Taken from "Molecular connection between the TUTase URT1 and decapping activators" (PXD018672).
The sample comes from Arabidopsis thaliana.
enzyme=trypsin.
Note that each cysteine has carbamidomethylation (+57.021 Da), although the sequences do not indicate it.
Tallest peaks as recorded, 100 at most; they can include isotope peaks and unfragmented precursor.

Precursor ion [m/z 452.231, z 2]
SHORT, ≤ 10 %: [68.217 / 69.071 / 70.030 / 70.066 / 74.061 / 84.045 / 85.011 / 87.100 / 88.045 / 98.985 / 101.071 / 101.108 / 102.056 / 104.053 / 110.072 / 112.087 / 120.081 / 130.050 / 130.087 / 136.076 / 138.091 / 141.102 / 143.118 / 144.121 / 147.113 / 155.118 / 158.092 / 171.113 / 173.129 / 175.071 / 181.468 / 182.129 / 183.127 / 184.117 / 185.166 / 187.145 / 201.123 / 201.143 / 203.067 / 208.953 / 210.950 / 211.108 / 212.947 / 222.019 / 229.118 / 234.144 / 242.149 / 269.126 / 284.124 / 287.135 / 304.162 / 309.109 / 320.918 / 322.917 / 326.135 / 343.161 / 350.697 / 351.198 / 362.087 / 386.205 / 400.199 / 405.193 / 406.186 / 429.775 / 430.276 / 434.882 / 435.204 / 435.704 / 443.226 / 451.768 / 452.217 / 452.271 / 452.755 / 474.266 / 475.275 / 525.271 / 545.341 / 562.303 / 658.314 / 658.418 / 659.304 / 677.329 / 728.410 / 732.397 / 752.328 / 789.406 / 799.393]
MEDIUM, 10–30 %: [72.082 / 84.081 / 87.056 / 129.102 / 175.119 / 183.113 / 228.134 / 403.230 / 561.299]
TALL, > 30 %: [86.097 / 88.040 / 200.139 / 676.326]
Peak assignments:
175.119 y1
304.162 y2
403.230 y3
474.266 y4
561.299 y5
676.326 y6
789.406 y7
228.134 b2
343.161 b3
158.092 y1-NH3
287.135 y2-NH3
386.205 y3-NH3
658.314 y6-H2O
659.304 y6-NH3
211.108 b2-NH3
326.135 b3-NH3
87.056 a1
200.139 a2
443.226 prec-H2O++
143.118 internal AV-CO
171.113 internal AV
175.071 internal DS-CO
201.123 internal LD-CO
203.067 internal DS
229.118 internal LD
72.082 imm. V
84.045 imm. E-H2O
86.097 imm. L/I
88.040 imm. D
102.056 imm. E
112.087 imm. R-NH3
87.100 imm. L/I isotope
201.143 a2 isotope
562.303 y5 isotope
677.329 y6 isotope
Potential peptides: {"NLDSAVER": 0.99}
Mods: none
Elemental formula: C36H62N12O15
Monoisotopic mass: 902.4458 Da
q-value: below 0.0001
Precursor neutral mass: 902.447 Da